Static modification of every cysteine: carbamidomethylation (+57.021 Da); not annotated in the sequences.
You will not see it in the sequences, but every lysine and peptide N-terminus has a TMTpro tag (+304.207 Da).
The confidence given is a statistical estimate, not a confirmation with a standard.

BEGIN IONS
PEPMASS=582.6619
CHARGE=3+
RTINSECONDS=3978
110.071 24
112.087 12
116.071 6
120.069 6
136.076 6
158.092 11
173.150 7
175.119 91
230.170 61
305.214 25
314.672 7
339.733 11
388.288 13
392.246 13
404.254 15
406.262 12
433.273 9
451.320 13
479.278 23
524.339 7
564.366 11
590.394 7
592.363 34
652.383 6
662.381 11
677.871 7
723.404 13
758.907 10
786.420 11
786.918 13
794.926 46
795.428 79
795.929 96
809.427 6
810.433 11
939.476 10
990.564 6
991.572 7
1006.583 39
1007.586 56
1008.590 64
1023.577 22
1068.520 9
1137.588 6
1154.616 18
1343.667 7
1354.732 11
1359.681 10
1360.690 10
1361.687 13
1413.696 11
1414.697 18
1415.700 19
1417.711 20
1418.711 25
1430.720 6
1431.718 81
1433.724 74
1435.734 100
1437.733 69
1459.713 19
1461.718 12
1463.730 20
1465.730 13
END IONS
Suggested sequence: SSLMSEEAKR - 0.99
Precursor error: +0.0 ppm; Cleavages seen: 8 of 9; Observed mass: 1744.964 Da; Residues whose order the peaks leave open: A8-K9
Interpreted peaks:
| m/z | ion |
|---|---|
| 112.087 | immonium R-NH3 |
| 158.092 | y1-NH3 |
| 175.119 | y1 |
| 305.214 | tag ion |
| 339.733 | y3^2+ |
| 392.246 | b1 |
| 404.254 | y4^2+ |
| 479.278 | b2 |
| 564.366 | a3 |
| 590.394 | y2-NH3 |
| 592.363 | b3 |
| 677.871 | y9^2+ |
| 723.404 | b4 |
| 810.433 | b5 |
| 939.476 | b6 |
| 1023.577 | y6 |
| 1068.520 | b7 |
| 1137.588 | y7-NH3 |
| 1154.616 | y7 |
| 1354.732 | y9 |

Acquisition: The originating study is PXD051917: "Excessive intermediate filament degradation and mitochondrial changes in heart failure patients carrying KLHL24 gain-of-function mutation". Sampled organism(s): Homo sapiens. For digestion, trypsin was used. MS/MS on Orbitrap Exploris 480, fragmentation by HCD.